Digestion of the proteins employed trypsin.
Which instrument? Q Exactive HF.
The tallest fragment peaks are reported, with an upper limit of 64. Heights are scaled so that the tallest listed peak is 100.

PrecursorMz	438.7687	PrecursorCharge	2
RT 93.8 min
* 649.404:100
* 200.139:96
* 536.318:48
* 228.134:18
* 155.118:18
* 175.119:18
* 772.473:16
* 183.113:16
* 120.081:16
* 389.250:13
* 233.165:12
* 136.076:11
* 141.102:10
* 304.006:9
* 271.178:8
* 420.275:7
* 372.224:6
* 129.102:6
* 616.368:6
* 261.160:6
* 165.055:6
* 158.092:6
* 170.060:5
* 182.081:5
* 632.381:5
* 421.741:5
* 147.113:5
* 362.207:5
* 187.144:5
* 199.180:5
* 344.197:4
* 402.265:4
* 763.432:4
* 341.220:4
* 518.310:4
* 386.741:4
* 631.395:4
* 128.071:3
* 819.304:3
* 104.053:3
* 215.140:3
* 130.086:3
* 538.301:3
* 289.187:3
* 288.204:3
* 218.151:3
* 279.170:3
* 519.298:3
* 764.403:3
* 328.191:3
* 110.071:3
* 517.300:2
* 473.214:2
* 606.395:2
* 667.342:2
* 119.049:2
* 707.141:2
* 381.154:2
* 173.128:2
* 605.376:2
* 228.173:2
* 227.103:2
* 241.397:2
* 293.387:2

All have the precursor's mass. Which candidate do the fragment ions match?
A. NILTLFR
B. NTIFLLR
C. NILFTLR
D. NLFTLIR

Answer: C
Number of matched b and y ions: 5 for A, 2 for B, 7 for C and 4 for D.

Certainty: near certain
Fragment annotation: Imm-F 120.081, y1-17 158.092, y1 175.119, int. TL-28 187.144, a2 200.139, int. TL 215.140, b2 228.134, int. LF-28 233.165, int. LF 261.160, y2-17 271.178, y2 288.204, b3 341.220, int. LFT-18 344.197, int. LFT 362.207, y3-17 372.224, y3 389.250, y4-18 518.310, y4 536.318, y5-18 631.395, y5-17 632.381, y5 649.404